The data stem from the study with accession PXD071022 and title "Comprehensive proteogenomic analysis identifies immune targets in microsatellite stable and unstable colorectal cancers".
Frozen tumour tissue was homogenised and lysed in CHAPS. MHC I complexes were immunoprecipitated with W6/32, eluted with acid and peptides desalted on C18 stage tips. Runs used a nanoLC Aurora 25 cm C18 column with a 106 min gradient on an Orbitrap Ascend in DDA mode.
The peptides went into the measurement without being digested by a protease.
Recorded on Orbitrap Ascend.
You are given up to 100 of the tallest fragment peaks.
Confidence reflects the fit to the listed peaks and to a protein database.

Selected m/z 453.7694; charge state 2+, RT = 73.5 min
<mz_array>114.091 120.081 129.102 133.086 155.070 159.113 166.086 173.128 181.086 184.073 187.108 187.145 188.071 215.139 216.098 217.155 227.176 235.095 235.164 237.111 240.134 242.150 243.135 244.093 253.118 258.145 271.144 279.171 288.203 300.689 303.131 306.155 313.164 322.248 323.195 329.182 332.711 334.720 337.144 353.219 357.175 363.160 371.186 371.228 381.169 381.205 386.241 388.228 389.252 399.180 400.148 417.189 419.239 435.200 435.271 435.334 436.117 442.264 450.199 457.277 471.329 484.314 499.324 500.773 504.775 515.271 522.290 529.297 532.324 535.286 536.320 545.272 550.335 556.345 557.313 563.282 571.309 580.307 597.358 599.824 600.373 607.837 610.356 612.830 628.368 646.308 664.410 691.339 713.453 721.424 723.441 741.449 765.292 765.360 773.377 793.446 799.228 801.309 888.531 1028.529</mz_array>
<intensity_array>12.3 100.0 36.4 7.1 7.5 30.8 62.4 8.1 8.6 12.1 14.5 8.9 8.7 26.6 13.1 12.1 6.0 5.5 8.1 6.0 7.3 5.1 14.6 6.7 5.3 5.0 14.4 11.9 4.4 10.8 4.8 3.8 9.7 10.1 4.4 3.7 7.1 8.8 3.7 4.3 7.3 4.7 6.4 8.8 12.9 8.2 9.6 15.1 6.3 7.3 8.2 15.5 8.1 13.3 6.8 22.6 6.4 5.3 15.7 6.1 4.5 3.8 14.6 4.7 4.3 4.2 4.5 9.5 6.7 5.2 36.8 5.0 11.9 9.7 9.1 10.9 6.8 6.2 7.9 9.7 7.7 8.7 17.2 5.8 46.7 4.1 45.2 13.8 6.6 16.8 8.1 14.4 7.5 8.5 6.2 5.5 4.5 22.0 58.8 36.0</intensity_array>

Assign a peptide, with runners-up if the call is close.
LEKASVLF (0.95)

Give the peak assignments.
120.081 (imm(F)); 166.086 (y1); 628.368 (b6); 664.410 (y6); 215.139 (a2); 610.356 (b6-H2O); 388.228 (y7-H2O^2); 243.135 (b2); 741.449 (b7); 279.171 (y2); 386.241 (KASV internal); 529.297 (b5); 371.228 (b3); 723.441 (b7-H2O); 600.373 (a6); 240.134 (ASV-H2O internal); 332.711 (y6^2); 713.453 (a7); 793.446 (y7); 442.264 (b4); 258.145 (ASV internal); 353.219 (b3-H2O); 329.182 (EKA internal)

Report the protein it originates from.
Putative rhophilin-2-like protein RHPN2P1 (RHPN2P1, A8MT19), residues 129 to 136; number of other genes with the same peptide: 1.

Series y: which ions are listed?
y1, y2, y6 and y7.